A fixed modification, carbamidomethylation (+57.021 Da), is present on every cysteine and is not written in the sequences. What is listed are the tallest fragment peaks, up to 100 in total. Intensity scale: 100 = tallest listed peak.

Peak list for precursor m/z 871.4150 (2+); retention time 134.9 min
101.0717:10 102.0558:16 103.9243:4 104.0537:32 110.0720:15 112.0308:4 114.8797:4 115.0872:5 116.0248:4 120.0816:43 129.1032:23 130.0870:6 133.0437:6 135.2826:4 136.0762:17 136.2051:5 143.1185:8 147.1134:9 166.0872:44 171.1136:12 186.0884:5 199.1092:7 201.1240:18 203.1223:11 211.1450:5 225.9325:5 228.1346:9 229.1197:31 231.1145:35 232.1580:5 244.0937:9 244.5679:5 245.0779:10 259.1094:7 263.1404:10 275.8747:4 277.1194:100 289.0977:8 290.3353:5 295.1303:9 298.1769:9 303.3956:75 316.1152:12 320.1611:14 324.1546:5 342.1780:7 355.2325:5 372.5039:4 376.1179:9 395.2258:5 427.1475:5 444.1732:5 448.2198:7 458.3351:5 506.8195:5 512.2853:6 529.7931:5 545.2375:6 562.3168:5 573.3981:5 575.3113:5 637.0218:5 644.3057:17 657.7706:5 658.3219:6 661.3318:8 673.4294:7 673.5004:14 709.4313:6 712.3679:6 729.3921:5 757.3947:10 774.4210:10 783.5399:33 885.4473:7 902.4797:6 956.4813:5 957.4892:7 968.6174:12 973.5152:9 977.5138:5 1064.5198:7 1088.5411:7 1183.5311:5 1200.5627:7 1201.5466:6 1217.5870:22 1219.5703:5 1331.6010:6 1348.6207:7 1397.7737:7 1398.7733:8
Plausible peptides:
1) VYGLNNIQADEMVEF (almost certain)
Modified residues: none
Bonds covered: 11 of 14
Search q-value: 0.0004
Source protein: ATP synthase subunit alpha, mitochondrial (blw, P35381)
Position in protein: 83-97
Residues whose order the peaks leave open: V1-Y2, L4-N6
Assignments: immonium Q 101.07 | immonium E 102.06 | immonium M 104.05 | immonium F 120.08 | immonium Y 136.08 | y_1 166.09 | b_2 263.14 | y_2-H2O 277.12 | y_2 295.13 | int. ADE 316.12 | b_3 320.16 | int. LNN 342.18 | int. DEM 376.12 | int. QADE 444.17 | int. YGLN 448.22 | b_6-NH3 644.31 | b_6 661.33 | b_7-NH3 757.39 | b_7 774.42 | b_8-NH3 885.45 | b_8 902.48 | b_9-NH3 956.48 | b_9 973.52 | b_10 1088.54 | b_11-NH3 1200.56 | b_11 1217.59 | b_12-NH3 1331.60 | b_12 1348.62

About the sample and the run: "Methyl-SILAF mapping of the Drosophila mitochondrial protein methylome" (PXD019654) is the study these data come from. The sample derives from Drosophila melanogaster. The digesting enzyme was trypsin. Fragmentation by HCD.